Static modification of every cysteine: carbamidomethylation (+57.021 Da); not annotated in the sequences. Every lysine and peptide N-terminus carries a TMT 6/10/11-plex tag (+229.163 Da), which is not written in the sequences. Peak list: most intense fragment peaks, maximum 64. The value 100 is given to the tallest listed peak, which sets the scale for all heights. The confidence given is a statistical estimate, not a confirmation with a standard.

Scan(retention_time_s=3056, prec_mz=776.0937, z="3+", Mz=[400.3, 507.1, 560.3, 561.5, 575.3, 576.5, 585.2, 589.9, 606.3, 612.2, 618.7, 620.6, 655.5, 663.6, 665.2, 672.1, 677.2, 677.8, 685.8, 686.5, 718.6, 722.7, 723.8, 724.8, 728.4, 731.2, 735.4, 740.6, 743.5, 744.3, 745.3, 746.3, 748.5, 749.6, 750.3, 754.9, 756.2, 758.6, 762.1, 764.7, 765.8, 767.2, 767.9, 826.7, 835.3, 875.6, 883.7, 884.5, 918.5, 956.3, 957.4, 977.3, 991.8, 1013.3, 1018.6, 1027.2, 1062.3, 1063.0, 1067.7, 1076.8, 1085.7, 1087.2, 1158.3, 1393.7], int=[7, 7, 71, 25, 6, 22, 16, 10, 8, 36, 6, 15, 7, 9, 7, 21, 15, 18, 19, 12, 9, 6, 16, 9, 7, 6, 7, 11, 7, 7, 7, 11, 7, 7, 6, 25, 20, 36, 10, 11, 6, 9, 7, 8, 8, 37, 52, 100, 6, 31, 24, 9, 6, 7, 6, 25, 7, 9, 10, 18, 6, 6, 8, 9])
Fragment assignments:
* 560.3 = y5
* 746.3 = y7
* 956.3 = y9
* 764.7 = y14++
* 400.3 = b4++
* 585.2 = b7++
* 620.6 = b8++
* 685.8 = b9++
* 826.7 = b12++
* 884.5 = b13++
* 589.9 = b13+++
* 991.8 = b15++
* 1027.2 = b16++
* 1076.8 = b17++
* 728.4 = y7-H2O
* 918.5 = b14-H2O++
* 1067.7 = b17-H2O++
* 677.2 = b9-H2O++ or b9-NH3++
* 957.4 = y9 iso1
ID: RRQEQIQAMPLADSQAVR
Certainty: secure
Runners-up: none in contention
Mods: only the fixed ones
Molecular formula: C94[13C]4H169N32[15N]O30S
Precursor mass error: +2.3 ppm
Bonds covered: 10 of 17
Protein match: Plectin (PLEC, Q15149)
Residues: 1365-1382
Taxon: Homo sapiens
Neutral mass: 2325.259 Da

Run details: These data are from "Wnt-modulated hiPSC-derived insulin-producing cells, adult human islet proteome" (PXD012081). Organism(s): Homo sapiens. The proteins underwent trypsin digestion. The spectra come from Orbitrap Fusion, and fragmentation was by CID. Low-resolution MS/MS; allow 0.5 m/z on fragment masses.